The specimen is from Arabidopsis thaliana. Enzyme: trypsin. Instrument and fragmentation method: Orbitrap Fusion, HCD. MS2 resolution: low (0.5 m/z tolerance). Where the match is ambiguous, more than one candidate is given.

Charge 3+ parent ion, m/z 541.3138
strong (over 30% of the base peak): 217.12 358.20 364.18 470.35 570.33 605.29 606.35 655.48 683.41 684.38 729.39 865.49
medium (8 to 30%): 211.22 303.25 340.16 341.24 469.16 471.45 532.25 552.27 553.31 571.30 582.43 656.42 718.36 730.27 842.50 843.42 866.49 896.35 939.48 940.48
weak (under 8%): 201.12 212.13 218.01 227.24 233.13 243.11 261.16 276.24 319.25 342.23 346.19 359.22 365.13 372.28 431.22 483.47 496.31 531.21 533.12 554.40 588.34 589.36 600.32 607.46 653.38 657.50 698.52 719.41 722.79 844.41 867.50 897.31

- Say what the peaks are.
  261.16 -> y2 +NK | 358.20 -> y3 +P | 600.32 -> y5 +EL | 729.39 -> y6 +E | 842.50 -> y7 +L | 939.48 -> y8 +P | 470.35 -> y8^2+ | 683.41 -> b6 | 340.16 -> y3-H2O | 552.27 -> b5-H2O | 570.33 -> b5 or y10^2+ | 359.22 -> y3 M+1 | 684.38 -> b6 M+1 | 730.27 -> y6 M+1 | 843.42 -> y7 M+1 | 940.48 -> y8 M+1

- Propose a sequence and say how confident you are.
  1. NRVISIPLEELPNK | confident